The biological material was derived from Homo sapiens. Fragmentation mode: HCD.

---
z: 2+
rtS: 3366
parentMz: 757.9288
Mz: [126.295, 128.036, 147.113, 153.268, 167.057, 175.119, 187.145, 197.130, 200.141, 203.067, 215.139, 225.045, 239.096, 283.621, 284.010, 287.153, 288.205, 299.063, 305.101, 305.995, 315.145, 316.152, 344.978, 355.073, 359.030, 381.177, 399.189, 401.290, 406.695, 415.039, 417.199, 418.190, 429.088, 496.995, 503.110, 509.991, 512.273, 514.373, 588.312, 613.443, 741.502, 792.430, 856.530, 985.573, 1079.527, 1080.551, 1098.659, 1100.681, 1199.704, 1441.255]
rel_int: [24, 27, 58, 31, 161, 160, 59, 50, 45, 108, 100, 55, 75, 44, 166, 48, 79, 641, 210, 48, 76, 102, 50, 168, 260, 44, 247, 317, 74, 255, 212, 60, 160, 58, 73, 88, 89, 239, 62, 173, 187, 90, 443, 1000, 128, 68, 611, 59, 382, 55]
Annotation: {"y1": 175.119, "y2": 288.205, "y3": 401.290, "y4": 514.373, "y5": 613.443, "y6": 741.502, "y7": 856.530, "y8": 985.573, "y9": 1098.659, "y10": 1199.704, "b2": 203.067, "b3": 316.152, "b4": 417.199, "b4-H2O": 399.189, "b5-H2O": 512.273, "int. LT-CO": 187.145, "int. LT-H2O": 197.130, "int. LT": 215.139}
Top hit: SDLTLEDQVILLR (99%)
PTMs: none
Calculated monoisotopic mass: 1513.8352 Da
Precursor error: +5.2 ppm
Backbone bonds with an ion: 11 of 12
Protein's organism: Homo sapiens
Observed mass: 1513.843 Da
Order not fixed by the main ion series: S1-D2